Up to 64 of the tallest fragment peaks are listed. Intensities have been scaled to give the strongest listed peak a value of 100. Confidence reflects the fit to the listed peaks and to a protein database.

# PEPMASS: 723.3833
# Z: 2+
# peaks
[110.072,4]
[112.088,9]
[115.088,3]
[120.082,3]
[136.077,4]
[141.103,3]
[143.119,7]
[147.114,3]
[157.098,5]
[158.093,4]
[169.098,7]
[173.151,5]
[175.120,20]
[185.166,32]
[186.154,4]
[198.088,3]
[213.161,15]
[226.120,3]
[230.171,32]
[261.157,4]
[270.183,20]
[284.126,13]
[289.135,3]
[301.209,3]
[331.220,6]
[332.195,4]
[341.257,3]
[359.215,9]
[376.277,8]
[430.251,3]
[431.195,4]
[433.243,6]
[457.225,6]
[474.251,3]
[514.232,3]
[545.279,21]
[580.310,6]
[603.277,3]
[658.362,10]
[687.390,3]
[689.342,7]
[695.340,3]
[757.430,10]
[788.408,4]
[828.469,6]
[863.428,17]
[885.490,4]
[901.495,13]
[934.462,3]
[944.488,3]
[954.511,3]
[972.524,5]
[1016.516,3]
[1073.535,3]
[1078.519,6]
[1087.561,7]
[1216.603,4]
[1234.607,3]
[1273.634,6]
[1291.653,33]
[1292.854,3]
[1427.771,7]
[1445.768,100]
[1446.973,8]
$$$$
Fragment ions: 112.088 immonium R-NH3 | 158.093 y(1)-NH3 | 175.120 y(1) | 230.171 intact tag | 289.135 y(2)-NH3 | 331.220 a(1) | 359.215 b(1) | 430.251 b(2) | 457.225 y(4)-NH3 | 474.251 y(4) | 545.279 b(3) | 658.362 b(4) | 689.342 y(7) | 757.430 b(5) | 788.408 y(8) | 828.469 b(6) | 885.490 b(7) | 901.495 y(9) | 954.511 b(8)-H2O | 972.524 b(8) | 1016.516 y(10) | 1087.561 y(11) | 1445.768 parent
First choice: (tmt)-EADLVAGSPAMR (99%)
Modified residues: a TMT 6/10/11-plex tag on the N-terminus
Formula: C58[13C]4H105N16[15N]O20S
Error: -1.8 ppm
Matched intensity: 51%
Bonds covered: 9 of 11
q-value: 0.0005
Protein: Sigma-54-dependent Fis family transcriptional regulator (H16_B0193, Q0K4T0)
Residues: 134-145
Species: Cupriavidus necator
Stretches of unproven order: P9-M11

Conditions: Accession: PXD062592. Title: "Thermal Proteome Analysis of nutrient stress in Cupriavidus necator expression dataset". The biological source of the sample is Cupriavidus necator H16. Sample conditions: strain: H16; material: cells. Protease: trypsin. Data were collected on Q Exactive. Processing: isotope clusters collapsed and converted to charge 1; other peaks left as measured.